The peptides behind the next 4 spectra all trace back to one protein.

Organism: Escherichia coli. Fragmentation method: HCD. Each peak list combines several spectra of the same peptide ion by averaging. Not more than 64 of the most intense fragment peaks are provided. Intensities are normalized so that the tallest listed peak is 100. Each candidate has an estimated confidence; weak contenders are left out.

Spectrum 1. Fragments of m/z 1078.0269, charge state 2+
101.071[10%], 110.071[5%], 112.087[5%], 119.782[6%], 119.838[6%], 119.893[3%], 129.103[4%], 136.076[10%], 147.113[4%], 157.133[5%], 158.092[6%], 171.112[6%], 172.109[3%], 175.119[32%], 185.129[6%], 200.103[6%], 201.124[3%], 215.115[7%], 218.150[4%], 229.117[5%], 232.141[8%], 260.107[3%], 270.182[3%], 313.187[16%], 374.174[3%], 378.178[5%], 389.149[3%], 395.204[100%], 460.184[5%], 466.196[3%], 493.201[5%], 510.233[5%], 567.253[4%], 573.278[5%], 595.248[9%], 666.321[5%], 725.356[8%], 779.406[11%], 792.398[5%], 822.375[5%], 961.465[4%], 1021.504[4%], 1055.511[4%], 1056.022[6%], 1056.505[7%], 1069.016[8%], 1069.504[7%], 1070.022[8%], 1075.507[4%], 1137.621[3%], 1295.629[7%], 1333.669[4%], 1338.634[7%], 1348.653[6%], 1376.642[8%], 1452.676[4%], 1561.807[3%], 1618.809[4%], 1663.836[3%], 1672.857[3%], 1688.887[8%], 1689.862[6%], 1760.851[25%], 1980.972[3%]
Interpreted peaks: 175.119 is y(1) +R | 232.141 is y(2) +G | 395.204 is y(3) +Y | 510.233 is y(4) +D | 666.321 is y(6) +GV | 779.406 is y(7) +L | 1333.669 is y(13) | 185.129 is b(2) +LA | 313.187 is b(3) +Q | 595.248 is b(5) +ME[+21.9819] | 822.375 is b(7) +IN | 1376.642 is b(13) | 1760.851 is b(17) | 158.092 is y(1)-NH3 | 215.115 is y(2)-NH3 | 378.178 is y(3)-NH3 | 493.201 is y(4)-NH3 | 157.133 is a(2) | 567.253 is a(5) | 1348.653 is a(13) | 1069.016 is prec-H2O(2+) | 1069.504 is prec-NH3(2+) | 171.112 is int LG | 172.109 is int AQ-CO | 200.103 is int AQ | 260.107 is int QM | 270.182 is int LGV | 101.071 is imm Q | 112.087 is imm R-NH3 | 136.076 is imm Y | 1070.022 is prec-NH3(2+)+i
Peptide: LAQMEINPGGTLELGVDYGR + a sodium ion in place of a proton (+21.982 Da) (site open)
Estimated confidence: near certain

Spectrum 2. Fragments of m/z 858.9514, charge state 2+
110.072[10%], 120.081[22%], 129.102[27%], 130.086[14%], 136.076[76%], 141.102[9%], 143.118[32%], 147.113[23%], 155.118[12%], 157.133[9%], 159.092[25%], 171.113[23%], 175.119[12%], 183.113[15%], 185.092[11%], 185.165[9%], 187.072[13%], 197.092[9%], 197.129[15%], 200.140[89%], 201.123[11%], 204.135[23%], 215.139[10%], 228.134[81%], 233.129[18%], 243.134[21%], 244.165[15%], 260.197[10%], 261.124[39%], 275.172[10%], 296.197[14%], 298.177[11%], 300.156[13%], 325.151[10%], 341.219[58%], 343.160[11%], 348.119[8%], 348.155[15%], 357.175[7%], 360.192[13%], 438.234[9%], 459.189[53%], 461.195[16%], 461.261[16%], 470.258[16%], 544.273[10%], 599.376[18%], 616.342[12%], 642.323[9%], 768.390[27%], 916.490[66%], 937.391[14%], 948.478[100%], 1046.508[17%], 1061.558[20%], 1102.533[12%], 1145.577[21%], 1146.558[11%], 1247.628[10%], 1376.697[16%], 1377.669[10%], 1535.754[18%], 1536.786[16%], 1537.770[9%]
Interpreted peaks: 147.113 is y(1) +K | 204.135 is y(2) +G | 275.172 is y(3) +A | 948.478 is y(9) | 1061.558 is y(10) +L | 1247.628 is y(11) +W | 1376.697 is y(12) +E | 228.134 is b(2) +NL | 341.219 is b(3) +I | 470.258 is b(4) +E | 129.102 is y(1)-H2O | 130.086 is y(1)-NH3 | 200.140 is a(2) | 343.160 is int PGST | 159.092 is imm W
Peptide: NLIEWLPGSTI[+31.9898]WAGK
Estimated confidence: near certain

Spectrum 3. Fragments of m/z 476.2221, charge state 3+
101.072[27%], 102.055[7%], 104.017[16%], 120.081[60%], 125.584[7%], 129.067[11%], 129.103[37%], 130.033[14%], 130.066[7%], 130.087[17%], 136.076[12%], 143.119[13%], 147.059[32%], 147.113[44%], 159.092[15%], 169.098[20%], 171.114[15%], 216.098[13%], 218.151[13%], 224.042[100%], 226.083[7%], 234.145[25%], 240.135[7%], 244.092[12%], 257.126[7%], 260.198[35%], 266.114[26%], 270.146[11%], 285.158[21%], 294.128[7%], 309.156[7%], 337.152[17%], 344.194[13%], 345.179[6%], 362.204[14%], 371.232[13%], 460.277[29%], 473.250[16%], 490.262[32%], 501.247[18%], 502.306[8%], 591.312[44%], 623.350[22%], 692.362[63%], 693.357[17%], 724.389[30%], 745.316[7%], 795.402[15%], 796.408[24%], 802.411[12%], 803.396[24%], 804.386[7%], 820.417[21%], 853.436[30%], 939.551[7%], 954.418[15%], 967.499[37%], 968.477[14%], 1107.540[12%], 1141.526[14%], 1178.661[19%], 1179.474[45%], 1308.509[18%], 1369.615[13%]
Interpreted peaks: 147.113 is y(1) +K | 260.198 is y(2) +L | 460.277 is y(4) +AE | 623.350 is y(5) +Y | 724.389 is y(6) +T | 853.436 is y(7) +E | 171.114 is b(2) +LG | 285.158 is b(3) +N | 129.103 is y(1)-H2O | 130.087 is y(1)-NH3 | 371.232 is y(3)-H2O | 143.119 is a(2) | 102.055 is imm E | 136.076 is imm Y
Peptide: LGNEC[+57.0215]ETYAELK
Estimated confidence: near certain

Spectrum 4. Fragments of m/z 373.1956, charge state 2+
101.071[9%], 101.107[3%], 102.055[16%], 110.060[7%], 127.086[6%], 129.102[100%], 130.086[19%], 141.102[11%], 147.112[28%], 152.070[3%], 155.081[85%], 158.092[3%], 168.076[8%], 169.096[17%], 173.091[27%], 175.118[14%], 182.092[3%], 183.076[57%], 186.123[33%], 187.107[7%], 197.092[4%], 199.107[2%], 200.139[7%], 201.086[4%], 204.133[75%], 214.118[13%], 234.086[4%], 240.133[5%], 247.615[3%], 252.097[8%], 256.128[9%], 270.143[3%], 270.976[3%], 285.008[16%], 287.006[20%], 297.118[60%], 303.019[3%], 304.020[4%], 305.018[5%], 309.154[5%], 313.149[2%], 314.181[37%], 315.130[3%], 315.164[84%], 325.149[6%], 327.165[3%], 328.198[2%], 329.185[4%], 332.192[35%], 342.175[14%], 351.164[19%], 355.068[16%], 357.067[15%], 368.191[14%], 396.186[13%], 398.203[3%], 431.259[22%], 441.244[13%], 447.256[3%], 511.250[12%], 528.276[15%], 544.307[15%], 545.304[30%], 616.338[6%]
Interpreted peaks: 147.112 is y(1) +K | 204.133 is y(2) +G | 332.192 is y(3) +Q | 431.259 is y(4) +V | 545.304 is y(5) +N | 616.338 is y(6) +A | 201.086 is b(2) +EA | 315.130 is b(3) +N | 129.102 is y(1)-H2O | 130.086 is y(1)-NH3 | 186.123 is y(2)-H2O | 187.107 is y(2)-NH3 | 314.181 is y(3)-H2O | 315.164 is y(3)-NH3 | 528.276 is y(5)-NH3 | 183.076 is b(2)-H2O | 297.118 is b(3)-H2O | 396.186 is b(4)-H2O | 102.055 is a(1) | 173.091 is a(2) | 214.118 is int NV | 342.175 is int NVQ | 101.071 is imm Q | 101.107 is imm K
Peptide: EANVQGK
Estimated confidence: near certain

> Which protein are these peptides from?
Maltoporin (lamB, P02943).

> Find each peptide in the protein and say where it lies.
LGNECETYAELK (59-70), EANVQGK (108-114), NLIEWLPGSTIWAGK (115-129), LAQMEINPGGTLELGVDYGR (201-220).

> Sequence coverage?
The covered part amounts to 54 of 446 residues (12%).